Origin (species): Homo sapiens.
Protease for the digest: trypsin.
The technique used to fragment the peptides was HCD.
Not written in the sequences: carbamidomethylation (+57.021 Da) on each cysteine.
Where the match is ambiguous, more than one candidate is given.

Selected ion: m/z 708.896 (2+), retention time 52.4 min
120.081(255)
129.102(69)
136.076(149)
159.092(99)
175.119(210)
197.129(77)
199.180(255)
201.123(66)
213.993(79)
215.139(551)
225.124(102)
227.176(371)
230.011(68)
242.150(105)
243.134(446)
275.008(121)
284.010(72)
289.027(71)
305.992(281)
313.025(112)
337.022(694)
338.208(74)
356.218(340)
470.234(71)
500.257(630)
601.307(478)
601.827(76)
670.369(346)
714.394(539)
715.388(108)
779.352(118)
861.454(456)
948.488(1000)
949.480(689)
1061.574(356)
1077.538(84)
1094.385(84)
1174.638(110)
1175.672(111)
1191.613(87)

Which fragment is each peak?
175.119  y1 +R
500.257  y5
601.307  y6 +T
714.394  y7 +L
861.454  y8 +F
948.488  y9 +S
1061.574  y10 +L
243.134  b2 +EI
356.218  b3 +L
225.124  b2-H2O
338.208  b3-H2O
215.139  a2
199.180  internal IL-CO
201.123  internal LS
227.176  internal IL
120.081  imm. F

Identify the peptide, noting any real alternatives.
EILLSFLTPGGNR [high, 99%]